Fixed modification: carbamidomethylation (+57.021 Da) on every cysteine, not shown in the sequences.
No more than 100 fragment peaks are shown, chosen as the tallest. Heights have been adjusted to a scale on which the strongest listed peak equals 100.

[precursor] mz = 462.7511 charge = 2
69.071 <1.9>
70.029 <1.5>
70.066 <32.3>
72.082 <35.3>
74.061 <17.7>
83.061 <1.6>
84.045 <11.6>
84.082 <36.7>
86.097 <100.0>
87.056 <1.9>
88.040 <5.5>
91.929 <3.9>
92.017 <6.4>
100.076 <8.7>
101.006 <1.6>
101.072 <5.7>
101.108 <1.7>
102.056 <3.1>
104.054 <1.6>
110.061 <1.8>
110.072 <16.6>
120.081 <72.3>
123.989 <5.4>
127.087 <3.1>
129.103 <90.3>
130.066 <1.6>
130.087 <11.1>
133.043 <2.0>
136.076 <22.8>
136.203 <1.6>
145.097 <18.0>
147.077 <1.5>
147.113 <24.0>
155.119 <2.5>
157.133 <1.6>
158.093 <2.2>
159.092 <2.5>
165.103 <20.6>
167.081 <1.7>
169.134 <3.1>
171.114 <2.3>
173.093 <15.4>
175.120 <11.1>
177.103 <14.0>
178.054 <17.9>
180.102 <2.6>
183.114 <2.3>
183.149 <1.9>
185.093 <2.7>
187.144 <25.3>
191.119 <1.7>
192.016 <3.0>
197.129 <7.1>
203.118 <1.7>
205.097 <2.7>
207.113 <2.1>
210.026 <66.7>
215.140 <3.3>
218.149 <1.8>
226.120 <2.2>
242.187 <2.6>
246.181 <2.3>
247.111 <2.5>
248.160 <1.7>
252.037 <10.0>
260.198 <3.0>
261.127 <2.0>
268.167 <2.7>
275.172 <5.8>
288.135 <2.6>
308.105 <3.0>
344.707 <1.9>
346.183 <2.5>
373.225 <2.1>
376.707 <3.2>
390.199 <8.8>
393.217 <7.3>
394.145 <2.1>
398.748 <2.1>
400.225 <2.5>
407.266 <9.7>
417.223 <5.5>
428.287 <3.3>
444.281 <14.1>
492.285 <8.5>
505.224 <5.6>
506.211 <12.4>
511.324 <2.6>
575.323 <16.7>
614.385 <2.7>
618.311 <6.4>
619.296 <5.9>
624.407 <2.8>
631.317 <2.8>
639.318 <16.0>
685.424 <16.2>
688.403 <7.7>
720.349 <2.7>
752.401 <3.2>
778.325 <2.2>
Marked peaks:
147.11	y1 +K
246.18	y2 +V
393.22	y3 +M[+15.9949]
492.29	y4 +V
639.32	y5 +M[+15.9949]
752.40	y6 +I
376.71	y6²⁺
173.09	b2 +AT
129.10	y1-H2O
130.09	y1-NH3
428.29	y4-CH4SO
575.32	y5-CH4SO
688.40	y6-CH4SO
344.71	y6-CH4SO²⁺
268.17	b3-H2O
145.10	a2
394.15	int. M[+15.9949]VM[+15.9949]
72.08	imm V
74.06	imm T
84.08	imm K-NH3
86.10	imm L/I
101.11	imm K
104.05	imm M
Possible peptides: {"ATIM[+15.9949]VM[+15.9949]VK": "high"}
PTMs: oxidation on M4 and oxidation on M6
Intensity explained: 43%
Bonds covered: 6 of 7
Protein match: Renin receptor (Atp6ap2, Q9CYN9)
Position in protein: 75-82
Measured neutral mass: 923.488 Da
Residues whose order the peaks leave open: A1-T2

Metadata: The sample was taken from Mus musculus. Conditions of this sample: strain: GAN-KP gastric cancer cells; material: extracellular vesicles from conditioned medium. Protease used: trypsin. Which instrument? Q Exactive.